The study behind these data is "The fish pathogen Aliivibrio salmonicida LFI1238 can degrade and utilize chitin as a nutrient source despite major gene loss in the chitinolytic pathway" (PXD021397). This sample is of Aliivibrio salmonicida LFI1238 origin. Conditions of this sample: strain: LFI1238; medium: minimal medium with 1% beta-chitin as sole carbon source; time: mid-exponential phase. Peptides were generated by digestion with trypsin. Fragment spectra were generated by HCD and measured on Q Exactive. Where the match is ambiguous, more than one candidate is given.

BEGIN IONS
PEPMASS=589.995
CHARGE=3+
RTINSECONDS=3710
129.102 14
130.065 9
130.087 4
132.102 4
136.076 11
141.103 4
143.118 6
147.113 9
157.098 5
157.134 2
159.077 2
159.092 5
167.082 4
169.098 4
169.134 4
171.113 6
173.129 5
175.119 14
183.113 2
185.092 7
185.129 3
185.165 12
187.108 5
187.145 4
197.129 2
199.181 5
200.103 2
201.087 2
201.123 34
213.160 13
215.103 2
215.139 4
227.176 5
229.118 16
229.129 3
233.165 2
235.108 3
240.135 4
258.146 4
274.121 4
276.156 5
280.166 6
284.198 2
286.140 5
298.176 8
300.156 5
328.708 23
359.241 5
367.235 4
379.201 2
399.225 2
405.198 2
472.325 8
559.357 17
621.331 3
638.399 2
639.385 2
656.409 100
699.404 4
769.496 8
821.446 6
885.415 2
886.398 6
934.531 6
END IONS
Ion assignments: 656.409 y6, 201.123 int. SL, 328.708 y6^2+, 559.357 y5, 175.119 y1, 213.160 b2, 185.165 a2, 298.176 int. IPS, 769.496 y7, 472.325 y4, 185.092 int. PS, 171.113 int. VA, 886.398 b8, 280.166 int. IPS-H2O, 143.118 int. VA-CO, 157.098 int. PS-CO, 227.176 int. II, 159.092 Imm-W, 173.129 int. SL-CO, 359.241 y3, 300.156 int. VAQ(+0.98), 199.181 int. II-CO, 286.140 int. DGI, 167.082 int. PS-H2O, 185.129 int. LA, 229.129 y2-NH3, 284.198 b3, 201.087 int. AQ(+0.98), 183.113 int. SL-H2O, 399.225 int. DGII, 638.399 y6-H2O, 639.385 y6-NH3, 157.134 int. LA-CO
Match: IVAQ(+0.98)DWDGIIPSLLAR (80%); or IVAQDWDGIIPSLLAR as its M+1 isotope (10%)
A deamidated peptide is hard to tell from a heavier isotope of the unmodified one.
Protein's organism: Aliivibrio salmonicida
Observed mass: 1766.963 Da